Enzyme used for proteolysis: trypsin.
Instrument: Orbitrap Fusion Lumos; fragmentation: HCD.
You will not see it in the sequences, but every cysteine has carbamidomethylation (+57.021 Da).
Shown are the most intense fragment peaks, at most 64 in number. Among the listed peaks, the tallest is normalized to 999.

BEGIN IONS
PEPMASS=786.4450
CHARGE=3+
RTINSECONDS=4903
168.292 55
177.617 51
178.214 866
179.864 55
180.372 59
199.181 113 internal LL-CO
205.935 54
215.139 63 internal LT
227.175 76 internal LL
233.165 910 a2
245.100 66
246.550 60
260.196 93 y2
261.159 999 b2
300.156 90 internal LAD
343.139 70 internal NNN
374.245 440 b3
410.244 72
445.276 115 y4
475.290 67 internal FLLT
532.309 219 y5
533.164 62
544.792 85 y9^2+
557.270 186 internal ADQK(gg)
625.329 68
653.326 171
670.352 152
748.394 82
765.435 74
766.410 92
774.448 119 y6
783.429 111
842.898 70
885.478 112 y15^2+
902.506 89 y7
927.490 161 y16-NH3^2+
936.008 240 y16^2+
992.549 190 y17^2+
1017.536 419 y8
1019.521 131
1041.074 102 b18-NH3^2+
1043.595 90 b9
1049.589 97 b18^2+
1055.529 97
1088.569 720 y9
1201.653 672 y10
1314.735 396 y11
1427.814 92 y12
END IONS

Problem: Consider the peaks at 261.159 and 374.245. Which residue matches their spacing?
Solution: The two peaks differ by 113.086; this matches leucine or isoleucine (L/I), residue mass 113.084.

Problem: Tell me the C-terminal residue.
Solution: Residue: lysine (K).

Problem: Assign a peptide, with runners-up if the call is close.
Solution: IFLLTNNNLLLADQK(gg)SGQIK
Conf.: near certain
Alternative assignments: none found

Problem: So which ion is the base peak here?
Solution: The ion b2 accounts for m/z 261.159: the first 2 residues (IF), charge 1+.

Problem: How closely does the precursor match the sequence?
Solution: Computed m/z 786.4444, giving +0.7 ppm error.

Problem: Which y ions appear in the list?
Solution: y2, y4, y5, y6, y7, y8, y9, y10, y11, y12, y15, y16 and y17.

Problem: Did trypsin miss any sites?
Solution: It has none.